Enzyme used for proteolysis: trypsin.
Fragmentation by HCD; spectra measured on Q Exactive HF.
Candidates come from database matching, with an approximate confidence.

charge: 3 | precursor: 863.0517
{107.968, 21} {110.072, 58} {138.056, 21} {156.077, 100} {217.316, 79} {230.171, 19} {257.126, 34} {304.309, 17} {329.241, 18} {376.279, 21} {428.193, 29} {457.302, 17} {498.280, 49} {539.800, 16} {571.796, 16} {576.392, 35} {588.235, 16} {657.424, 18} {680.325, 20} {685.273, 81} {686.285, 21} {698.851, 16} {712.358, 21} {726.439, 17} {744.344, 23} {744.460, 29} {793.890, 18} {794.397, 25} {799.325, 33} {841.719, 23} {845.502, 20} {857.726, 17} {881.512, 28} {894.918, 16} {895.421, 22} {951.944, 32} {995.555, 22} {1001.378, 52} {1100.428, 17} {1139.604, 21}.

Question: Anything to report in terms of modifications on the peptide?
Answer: Yes. What should be reported: a TMT 6/10/11-plex tag on the N-terminus, oxidation on M8, carbamidomethylation on C10 and carbamidomethylation on C17.

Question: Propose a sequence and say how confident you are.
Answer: [TMT6plex]-VQVTSHNM[Oxidation]GC[Carbamidomethyl]QVSDNPC[Carbamidomethyl]GNTH
Estimated probability: 99%
Other candidates: nothing close

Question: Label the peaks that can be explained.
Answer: Imm-H (110.072), y1 (156.077), tag ion (230.171), y2 (257.126), b1 (329.241), y4 (428.193), b2 (457.302), b7 2+ (498.280), b8 2+ (571.796), b4 (657.424), b10 2+ (680.325), y6 (685.273), b5-H2O (726.439), b11 2+ (744.344), b5 (744.460), b12 2+ (793.890), b12 2+ 13C (794.397), y7 (799.325), p-CH4SO 3+ (841.719), b6 (881.512), b14 2+ (894.918), b14 2+ 13C (895.421), b15 2+ (951.944), b7 (995.555), y9 (1001.378)

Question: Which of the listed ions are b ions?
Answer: b1, b2, b4, b5, b6, b7, b8, b10, b11, b12, b14 and b15.

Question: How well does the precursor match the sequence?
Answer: m/z calculated: 863.0477. Resulting error: +4.6 ppm.